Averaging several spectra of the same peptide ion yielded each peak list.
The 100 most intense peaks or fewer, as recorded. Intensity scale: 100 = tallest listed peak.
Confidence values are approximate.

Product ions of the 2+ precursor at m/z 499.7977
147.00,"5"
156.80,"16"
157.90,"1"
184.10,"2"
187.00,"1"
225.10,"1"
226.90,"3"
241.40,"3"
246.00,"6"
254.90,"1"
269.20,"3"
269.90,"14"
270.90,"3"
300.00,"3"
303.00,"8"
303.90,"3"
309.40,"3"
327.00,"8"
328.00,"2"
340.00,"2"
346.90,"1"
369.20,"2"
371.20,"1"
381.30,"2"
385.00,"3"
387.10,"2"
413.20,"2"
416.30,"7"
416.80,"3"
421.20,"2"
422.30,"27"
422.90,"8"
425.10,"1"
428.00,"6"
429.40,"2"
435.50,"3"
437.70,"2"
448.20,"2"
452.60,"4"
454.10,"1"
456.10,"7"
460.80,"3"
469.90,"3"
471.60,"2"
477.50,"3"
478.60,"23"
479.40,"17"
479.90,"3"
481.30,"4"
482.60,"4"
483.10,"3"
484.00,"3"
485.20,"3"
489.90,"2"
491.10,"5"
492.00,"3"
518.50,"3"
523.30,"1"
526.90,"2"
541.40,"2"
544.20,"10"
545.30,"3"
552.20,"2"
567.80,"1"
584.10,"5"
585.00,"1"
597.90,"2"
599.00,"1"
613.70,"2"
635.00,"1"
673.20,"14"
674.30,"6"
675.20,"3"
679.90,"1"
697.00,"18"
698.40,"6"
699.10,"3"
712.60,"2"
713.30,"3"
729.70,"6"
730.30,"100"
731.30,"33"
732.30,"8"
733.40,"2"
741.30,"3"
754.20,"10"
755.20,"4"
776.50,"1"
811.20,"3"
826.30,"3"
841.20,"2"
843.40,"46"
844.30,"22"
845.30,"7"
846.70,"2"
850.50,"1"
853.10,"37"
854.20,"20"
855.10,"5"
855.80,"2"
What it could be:
  [Acetyl]-IIGEQLGVK (almost certain)
Share of listed intensity explained: 45% | Bonds covered: 8 of 8 | Protein match: Acyl carrier protein (acpP, P0A6A8) | Protein positions: 11-19 | Order not fixed by the main ion series: none
Assigned peaks:
* 730.30 = y7
* 843.40 = y8
* 731.30 = y7+i
* 422.30 = y8^2
* 844.30 = y8+i
* 673.20 = y6
* 544.20 = y5
* 303.00 = y3
* 416.30 = y4
* 246.00 = y2
* 674.30 = y6+i
* 147.00 = y1
* 713.30 = y7-NH3
* 826.30 = y8-NH3
* 269.20 = b2
* 545.30 = y5+i

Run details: The specimen is from Escherichia coli. Which fragmentation method? CID. Fragment m/z values are accurate only to about 0.5.